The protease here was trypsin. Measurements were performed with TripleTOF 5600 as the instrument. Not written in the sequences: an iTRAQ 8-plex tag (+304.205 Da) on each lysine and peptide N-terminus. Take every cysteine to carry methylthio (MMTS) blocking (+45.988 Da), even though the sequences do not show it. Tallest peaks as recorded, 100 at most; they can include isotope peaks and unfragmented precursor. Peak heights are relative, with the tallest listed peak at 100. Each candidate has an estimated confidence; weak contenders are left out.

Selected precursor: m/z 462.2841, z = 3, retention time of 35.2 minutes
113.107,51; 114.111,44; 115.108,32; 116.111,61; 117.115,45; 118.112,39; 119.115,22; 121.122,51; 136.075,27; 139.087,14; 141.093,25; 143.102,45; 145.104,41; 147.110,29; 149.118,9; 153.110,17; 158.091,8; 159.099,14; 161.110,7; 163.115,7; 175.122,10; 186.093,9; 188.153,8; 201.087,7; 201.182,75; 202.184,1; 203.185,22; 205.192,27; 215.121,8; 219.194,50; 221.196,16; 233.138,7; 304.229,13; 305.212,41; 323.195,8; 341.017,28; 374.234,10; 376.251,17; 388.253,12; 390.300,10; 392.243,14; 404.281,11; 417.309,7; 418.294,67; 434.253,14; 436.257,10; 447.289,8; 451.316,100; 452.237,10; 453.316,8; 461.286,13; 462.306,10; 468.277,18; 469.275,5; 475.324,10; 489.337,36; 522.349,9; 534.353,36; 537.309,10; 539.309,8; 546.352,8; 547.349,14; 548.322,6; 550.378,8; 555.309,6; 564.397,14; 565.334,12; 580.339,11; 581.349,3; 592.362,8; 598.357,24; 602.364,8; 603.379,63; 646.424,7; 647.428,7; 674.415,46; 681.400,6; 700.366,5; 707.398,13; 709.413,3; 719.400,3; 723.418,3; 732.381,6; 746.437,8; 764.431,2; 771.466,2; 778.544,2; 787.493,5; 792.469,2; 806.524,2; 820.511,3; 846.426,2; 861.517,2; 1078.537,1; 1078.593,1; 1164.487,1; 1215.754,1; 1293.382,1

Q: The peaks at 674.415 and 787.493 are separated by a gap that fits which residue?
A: Spacing 113.078 -> leucine or isoleucine (L/I), residue mass 113.084.

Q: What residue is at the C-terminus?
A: Lysine, i.e. K.

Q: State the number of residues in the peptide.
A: Peptide length = 7 residues.

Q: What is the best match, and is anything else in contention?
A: IANAIM[+15.9949]K (98%)

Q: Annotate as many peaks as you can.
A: y1+ (451.316), b1+ (418.294), b3+ (603.379), tag reporter (116.111), tag reporter (121.122), tag reporter (113.107), b4+ (674.415), tag reporter (117.115), tag reporter (114.111), intact tag (305.212), tag reporter (118.112), y2-CH4SO+ (534.353), b2+ (489.337), tag reporter (115.108), y2+ (598.357), tag reporter (119.115), a1+ (390.300), a4+ (646.424), b5+ (787.493)

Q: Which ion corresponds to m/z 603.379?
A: m/z 603.379 is labelled b3+, which refers to the first 3 residues (IAN), charge 1+.

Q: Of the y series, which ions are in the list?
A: y1 and y2.

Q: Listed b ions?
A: b1, b2, b3, b4 and b5.

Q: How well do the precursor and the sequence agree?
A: Expected m/z 462.2863; deviation -4.7 ppm.